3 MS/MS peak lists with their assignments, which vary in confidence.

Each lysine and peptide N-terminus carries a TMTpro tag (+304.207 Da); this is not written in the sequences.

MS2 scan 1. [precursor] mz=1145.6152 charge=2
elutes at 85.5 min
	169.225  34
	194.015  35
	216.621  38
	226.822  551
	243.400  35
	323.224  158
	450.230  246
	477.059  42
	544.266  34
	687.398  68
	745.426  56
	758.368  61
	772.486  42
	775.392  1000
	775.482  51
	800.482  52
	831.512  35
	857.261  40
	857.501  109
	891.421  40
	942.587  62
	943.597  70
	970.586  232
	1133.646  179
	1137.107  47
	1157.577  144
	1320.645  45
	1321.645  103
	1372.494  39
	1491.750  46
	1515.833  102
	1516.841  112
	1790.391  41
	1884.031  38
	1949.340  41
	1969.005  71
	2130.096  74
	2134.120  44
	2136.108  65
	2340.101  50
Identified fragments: y4 450.230; y7 +PLD 775.392; y11 1157.577; y12 +Y 1320.645; b4 687.398; b5 +L 800.482; b6 +G 857.501; b7 +I 970.586; b8 +Y 1133.646; b12 1515.833; y7-NH3 758.368; a5 772.486; a7 942.587; p-NH3 2+ 1137.107; a7 isotope 943.597; b12 isotope 1516.841
Proposed peptide: Q(-17.03)IASLGIYPAVDPLDSTSR (0.35)

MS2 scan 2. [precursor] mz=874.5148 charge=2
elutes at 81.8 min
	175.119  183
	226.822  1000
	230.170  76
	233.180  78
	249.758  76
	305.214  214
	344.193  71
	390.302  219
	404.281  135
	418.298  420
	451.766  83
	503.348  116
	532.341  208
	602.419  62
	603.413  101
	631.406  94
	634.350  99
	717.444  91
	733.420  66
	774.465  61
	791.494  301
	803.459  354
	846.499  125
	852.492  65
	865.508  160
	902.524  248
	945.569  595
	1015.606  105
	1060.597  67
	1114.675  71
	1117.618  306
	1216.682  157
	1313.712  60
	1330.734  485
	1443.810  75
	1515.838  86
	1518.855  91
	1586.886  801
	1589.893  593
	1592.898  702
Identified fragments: y1 +R 175.119; y6 634.350; y7 +V 733.420; y8 +L 846.499; y9 +V 945.569; y10 +D 1060.597; y11 +G 1117.618; y12 +V 1216.682; y13 +N 1330.734; b1 +I 418.298; b2 +N 532.341; b3 +V 631.406; b5 +GD 803.459; b6 +V 902.524; b7 +L 1015.606; b8 +V 1114.675; y3-NH3 344.193; y13-NH3 1313.712; a1 390.302; a3 603.413; p-H2O 2+ 865.508; intact tag 305.214
Proposed peptide: INVGDVLVTTASVR (0.99)
Bonds covered: 9 of 13

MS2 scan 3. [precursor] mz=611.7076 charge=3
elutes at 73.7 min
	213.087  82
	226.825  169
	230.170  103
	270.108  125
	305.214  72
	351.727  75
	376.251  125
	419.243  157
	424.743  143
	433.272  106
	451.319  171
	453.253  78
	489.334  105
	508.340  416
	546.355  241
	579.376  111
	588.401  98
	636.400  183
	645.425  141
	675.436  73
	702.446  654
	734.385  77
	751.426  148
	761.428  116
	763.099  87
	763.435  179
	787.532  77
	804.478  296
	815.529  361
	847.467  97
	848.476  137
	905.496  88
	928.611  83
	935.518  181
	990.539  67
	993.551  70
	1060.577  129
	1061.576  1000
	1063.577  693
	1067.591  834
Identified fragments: y1 +K 451.319; y2 +G 508.340; y3 +A 579.376; y4 +G 636.400; y5 +N(+0.98) 751.426; y6 +P 848.476; y6 2+ 424.743; y7 +G 905.496; y7 2+ 453.253; b2 +GA 433.272; b3 +I 546.355; b4 +V 645.425; b5 +G 702.446; b6 +I 815.529; b7 +I 928.611; a6 787.532; internal GPN(+0.98) 270.108; intact tag 305.214
Proposed peptide: GAIVGIIGPN(+0.98)GAGK (0.99)
Bonds covered: 12 of 13

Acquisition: Proteolysis: trypsin. The instrument was Orbitrap Fusion Lumos.